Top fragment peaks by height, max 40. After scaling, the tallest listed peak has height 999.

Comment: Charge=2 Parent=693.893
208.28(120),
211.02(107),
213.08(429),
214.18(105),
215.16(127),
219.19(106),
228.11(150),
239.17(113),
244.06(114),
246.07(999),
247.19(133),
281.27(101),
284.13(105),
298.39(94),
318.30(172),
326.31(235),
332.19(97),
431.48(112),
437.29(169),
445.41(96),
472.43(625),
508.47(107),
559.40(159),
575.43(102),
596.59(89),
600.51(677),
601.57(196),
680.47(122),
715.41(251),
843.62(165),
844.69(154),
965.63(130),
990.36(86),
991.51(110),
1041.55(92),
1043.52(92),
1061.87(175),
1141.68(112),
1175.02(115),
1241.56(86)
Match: VLLAFQDKPEAR
Probability correct: 0.99
Modifications: none
Formula: C63H103N17O18
Matched intensity: 57%
Cleavages seen: 8 of 11
Protein match: Serine (or cysteine) peptidase inhibitor, clade A (alpha-1 antiproteinase, antitrypsin), member 16 (Serpina16, D3Z660)
Location: 79-90
Protein's organism: Mus musculus
Fragment annotation:
208.28(120) unknown,
211.02(107) unknown,
213.08(429) b2+,
214.18(105) unknown,
215.16(127) unknown,
219.19(106) unknown,
228.11(150) y2-H2O+,
239.17(113) unknown,
244.06(114) unknown,
246.07(999) y2+,
247.19(133) unknown,
281.27(101) unknown,
284.13(105) unknown,
298.39(94) a3+,
318.30(172) unknown,
326.31(235) b3+,
332.19(97) unknown,
431.48(112) unknown,
437.29(169) unknown,
445.41(96) unknown,
472.43(625) y4+,
508.47(107) unknown,
559.40(159) unknown,
575.43(102) unknown,
596.59(89) unknown,
600.51(677) y5+,
601.57(196) y5+ 13C,
680.47(122) unknown,
715.41(251) y6+,
843.62(165) y7+,
844.69(154) unknown,
965.63(130) unknown,
990.36(86) y8+,
991.51(110) unknown,
1041.55(92) unknown,
1043.52(92) unknown,
1061.87(175) y9+,
1141.68(112) b10+,
1175.02(115) unknown,
1241.56(86) unknown

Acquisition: This sample is of Mus musculus origin. Proteins were subjected to digestion with trypsin. Which instrument and fragmentation? LTQ Orbitrap Elite and CID. Fragments were measured at unit resolution, so match them within 0.5 m/z.